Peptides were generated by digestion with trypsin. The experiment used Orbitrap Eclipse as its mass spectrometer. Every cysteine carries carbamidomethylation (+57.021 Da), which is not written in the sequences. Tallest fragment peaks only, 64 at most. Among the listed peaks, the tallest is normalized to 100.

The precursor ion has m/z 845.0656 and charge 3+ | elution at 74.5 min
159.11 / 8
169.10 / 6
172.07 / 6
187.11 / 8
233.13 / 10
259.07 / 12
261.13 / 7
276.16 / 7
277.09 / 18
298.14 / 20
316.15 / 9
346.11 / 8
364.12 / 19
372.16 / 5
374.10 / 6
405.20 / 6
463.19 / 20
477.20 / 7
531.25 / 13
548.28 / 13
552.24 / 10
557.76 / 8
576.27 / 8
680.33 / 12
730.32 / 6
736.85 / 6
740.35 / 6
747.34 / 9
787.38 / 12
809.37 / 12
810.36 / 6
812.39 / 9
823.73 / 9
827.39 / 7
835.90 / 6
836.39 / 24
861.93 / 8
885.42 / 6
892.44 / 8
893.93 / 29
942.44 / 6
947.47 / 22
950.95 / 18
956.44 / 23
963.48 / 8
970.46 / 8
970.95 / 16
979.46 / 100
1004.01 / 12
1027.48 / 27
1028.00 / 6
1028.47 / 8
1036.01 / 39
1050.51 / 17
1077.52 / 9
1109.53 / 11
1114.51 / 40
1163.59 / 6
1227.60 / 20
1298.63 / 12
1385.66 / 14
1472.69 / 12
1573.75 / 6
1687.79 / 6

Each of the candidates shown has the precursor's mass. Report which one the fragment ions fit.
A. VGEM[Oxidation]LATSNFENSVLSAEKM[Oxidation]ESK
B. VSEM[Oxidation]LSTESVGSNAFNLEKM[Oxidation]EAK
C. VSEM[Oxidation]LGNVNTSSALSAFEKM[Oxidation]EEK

C
The b and y ion matches total 0 for A, 8 for B and 27 for C.

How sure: near certain
Assignments: 276.16: y2+ | 405.20: y3+ | 552.24: y4+ | 680.33: y5+ | 809.37: y6+ | 956.44: y7+ | 1027.48: y8+ | 1114.51: y9+ | 557.76: y9++ | 1227.60: y10+ | 1298.63: y11+ | 1385.66: y12+ | 1472.69: y13+ | 736.85: y13++ | 1573.75: y14+ | 787.38: y14++ | 1687.79: y15+ | 893.93: y16++ | 950.95: y17++ | 979.46: y18++ | 1036.01: y19++ | 1109.53: y20++ | 187.11: b2+ | 316.15: b3+ | 463.19: b4+ | 576.27: b5+ | 747.34: b7+ | 892.44: y7-CH4SO+ | 963.48: y8-CH4SO+ | 1050.51: y9-CH4SO+ | 1163.59: y10-CH4SO+ | 861.93: y16-CH4SO++ | 885.42: y16-NH3++ | 947.47: y18-CH4SO++ | 970.46: y18-H2O++ | 970.95: y18-NH3++ | 1004.01: y19-CH4SO++ | 1077.52: y20-CH4SO++ | 169.10: b2-H2O+ | 298.14: b3-H2O+ | 730.32: b7-NH3+ | 942.44: b9-H2O+ | 159.11: a2+ | 548.28: a5+ | 823.73: prec-CH4SO+++ | 172.07: internal-GN | 233.13: internal-M[Oxidation]L-CO | 259.07: internal-EM[Oxidation]-H2O | 261.13: internal-M[Oxidation]L | 277.09: internal-EM[Oxidation] | 346.11: internal-SEM[Oxidation]-H2O | 364.12: internal-SEM[Oxidation] | 477.20: internal-SEM[Oxidation]L